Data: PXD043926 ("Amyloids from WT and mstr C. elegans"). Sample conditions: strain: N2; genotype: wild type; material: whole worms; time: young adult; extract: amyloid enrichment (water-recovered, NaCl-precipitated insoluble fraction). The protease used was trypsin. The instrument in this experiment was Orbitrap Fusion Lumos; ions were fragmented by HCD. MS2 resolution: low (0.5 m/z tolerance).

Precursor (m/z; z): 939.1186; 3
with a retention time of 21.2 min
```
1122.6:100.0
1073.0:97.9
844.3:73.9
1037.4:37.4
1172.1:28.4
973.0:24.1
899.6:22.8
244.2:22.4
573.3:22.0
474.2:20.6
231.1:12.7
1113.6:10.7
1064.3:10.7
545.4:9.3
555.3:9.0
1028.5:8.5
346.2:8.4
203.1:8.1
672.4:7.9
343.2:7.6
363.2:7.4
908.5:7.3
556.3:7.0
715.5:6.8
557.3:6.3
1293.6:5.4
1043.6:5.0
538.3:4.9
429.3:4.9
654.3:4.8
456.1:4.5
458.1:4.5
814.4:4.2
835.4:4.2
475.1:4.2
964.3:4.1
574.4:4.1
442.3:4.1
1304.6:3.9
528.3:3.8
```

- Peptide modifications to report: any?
  Nope.

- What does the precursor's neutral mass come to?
  Take the m/z, subtract 1.00728, multiply what remains by 3, and you get 2814.334 Da.

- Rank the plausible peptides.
  #1 TEDQVVAEEQPNATMETKVTGQGQPK [near certain, 99%]

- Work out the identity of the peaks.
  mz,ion
244.2,y2
429.3,y4
814.4,y8
1043.6,y10
844.3,y16++
973.0,y18++
1037.4,y19++
1073.0,y20++
1122.6,y21++
231.1,b2
346.2,b3
474.2,b4
573.3,b5
672.4,b6
456.1,b4-H2O
555.3,b5-H2O
654.3,b6-H2O
203.1,a2
545.4,a5
475.1,b4 isotope
574.4,b5 isotope

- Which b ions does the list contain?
  b2, b3, b4, b5 and b6.

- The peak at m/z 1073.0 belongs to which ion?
  The peak at m/z 1073.0 comes from y20++, that is, the last 20 residues (AEEQPNATMETKVTGQGQPK), charge 2+.

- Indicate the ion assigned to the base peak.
  The peak at m/z 1122.6 is the ion y21++, which here means the last 21 residues (VAEEQPNATMETKVTGQGQPK), charge 2+.